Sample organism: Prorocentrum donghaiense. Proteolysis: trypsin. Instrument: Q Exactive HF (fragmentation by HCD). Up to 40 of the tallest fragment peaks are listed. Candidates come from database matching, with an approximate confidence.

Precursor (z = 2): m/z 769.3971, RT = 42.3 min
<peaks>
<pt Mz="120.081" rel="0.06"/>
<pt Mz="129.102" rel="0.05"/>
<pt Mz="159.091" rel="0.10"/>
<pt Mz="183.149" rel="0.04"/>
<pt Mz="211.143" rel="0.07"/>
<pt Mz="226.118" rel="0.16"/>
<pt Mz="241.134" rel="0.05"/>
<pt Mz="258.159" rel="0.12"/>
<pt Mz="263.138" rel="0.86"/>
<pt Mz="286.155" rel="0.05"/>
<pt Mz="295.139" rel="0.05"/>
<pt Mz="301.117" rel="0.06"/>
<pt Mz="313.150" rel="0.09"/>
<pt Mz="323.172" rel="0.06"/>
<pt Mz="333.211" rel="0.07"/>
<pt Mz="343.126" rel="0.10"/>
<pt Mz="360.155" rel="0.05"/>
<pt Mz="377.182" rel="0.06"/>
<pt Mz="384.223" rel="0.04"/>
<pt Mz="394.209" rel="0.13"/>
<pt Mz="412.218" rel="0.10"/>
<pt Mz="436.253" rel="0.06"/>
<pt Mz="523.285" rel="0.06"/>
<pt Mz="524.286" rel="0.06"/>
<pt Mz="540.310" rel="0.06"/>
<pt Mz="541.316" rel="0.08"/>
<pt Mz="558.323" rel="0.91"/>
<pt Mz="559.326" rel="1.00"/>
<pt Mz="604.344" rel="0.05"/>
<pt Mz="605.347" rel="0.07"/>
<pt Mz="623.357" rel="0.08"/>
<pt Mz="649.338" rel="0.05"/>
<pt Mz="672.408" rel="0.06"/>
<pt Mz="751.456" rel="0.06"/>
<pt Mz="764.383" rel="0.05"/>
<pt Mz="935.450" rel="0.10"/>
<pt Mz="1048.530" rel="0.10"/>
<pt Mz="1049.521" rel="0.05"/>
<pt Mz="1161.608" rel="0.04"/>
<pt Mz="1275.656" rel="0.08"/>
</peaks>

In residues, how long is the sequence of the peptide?
The peptide has 13 residues.

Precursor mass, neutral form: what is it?
1536.780 Da, found by subtracting 1.00728 from the m/z and multiplying the difference by 2.

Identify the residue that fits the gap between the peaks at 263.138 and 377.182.
For a gap of 114.044, the match is asparagine (N), with residue mass 114.043.

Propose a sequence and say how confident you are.
WVQNVHGNIINPF
How sure: 0.99

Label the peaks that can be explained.
y(2): 263.14
y(3): 377.18
b(2): 286.16
b(6): 764.38
b(8): 935.45
b(9): 1048.53
b(10): 1161.61
b(11): 1275.66
y(3)-NH3: 360.16
a(2): 258.16
imm. F: 120.08
imm. W: 159.09

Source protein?
Cystathionine gamma-lyase (PCOR1329_LOCUS82712, A0ABN9YAU9, Prorocentrum cordatum), residues 261 to 273.

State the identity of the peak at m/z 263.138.
The ion observed at m/z 263.138 is y(2). It represents the last 2 residues (PF), charge 1+.